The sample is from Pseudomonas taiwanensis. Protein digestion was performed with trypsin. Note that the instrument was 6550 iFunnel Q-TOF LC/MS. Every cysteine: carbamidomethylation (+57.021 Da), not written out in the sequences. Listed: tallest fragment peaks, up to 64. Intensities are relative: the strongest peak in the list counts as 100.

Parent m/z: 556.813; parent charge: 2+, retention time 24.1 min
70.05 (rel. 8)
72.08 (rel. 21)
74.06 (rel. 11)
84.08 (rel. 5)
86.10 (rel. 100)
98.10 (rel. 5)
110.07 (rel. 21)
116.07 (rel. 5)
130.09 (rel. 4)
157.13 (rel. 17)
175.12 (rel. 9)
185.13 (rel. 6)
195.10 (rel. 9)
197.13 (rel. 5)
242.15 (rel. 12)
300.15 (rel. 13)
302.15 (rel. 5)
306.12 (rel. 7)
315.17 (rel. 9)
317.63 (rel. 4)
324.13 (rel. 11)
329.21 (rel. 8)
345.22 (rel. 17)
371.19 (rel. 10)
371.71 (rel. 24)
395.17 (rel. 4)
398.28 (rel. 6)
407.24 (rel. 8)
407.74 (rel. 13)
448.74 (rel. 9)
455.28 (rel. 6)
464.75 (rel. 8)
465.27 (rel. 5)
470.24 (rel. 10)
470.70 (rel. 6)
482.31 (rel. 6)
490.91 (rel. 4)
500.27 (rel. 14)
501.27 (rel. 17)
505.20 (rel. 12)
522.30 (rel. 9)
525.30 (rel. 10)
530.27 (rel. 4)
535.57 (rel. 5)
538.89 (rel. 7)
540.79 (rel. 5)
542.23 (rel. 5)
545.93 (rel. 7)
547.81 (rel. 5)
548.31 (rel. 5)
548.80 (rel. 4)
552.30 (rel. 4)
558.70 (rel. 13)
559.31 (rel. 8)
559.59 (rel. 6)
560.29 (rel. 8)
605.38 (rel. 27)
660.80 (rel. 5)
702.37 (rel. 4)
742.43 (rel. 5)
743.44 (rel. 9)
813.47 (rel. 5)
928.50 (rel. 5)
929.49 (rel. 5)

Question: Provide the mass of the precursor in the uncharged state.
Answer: Using (m/z − 1.00728) × 2, the mass is 1111.611 Da.

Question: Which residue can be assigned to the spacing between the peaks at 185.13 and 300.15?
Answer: The match is aspartate (D): gap 115.02, residue mass 115.03.

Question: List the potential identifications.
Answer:
- IADAHFIGIR, probability 99%

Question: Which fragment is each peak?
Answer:
Imm-L/I 86.10
y5 605.38
Imm-H 110.07
a2 157.13
y3 345.22
y9++ 500.27
b3 300.15
internal-DAH 324.13
b4 371.19
y1 175.12
y7++ 407.24
y8++ 464.75
b2 185.13
y8 928.50
y6 742.43
y7 813.47
p-NH3++ 548.31
p-H2O++ 547.81

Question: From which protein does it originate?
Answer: D-3-phosphoglycerate dehydrogenase (serA, A0A7L9GJQ3), residues 51 to 60.

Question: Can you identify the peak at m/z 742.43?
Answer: The annotation at m/z 742.43 is y6, which stands for the last 6 residues (HFIGIR), charge 1+.

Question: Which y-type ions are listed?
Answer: y1, y3, y5, y6, y7, y8 and y9.

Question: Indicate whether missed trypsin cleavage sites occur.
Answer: No.